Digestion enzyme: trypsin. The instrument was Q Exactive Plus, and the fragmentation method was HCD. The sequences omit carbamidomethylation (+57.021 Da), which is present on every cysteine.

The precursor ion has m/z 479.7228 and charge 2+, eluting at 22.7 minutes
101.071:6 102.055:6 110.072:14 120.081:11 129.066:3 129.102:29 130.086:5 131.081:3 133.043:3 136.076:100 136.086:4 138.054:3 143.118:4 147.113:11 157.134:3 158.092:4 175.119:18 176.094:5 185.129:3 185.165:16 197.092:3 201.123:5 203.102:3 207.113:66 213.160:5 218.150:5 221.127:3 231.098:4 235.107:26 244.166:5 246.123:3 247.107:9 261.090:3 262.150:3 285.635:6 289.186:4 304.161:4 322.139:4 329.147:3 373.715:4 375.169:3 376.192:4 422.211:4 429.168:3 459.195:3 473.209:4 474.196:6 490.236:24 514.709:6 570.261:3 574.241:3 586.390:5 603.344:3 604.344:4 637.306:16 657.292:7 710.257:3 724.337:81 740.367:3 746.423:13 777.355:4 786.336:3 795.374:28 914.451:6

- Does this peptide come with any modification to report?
  No, there is none to report.

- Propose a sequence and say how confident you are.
  YASFNNSR
Confidence in the match: high, 99%

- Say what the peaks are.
  120.081 (imm(F)), 136.076 (imm(Y)), 158.092 (y1-NH3), 175.119 (y1), 207.113 (a2), 235.107 (b2), 262.150 (y2), 322.139 (b3), 376.192 (y3), 473.209 (y4-NH3), 490.236 (y4), 637.306 (y5), 724.337 (y6), 795.374 (y7)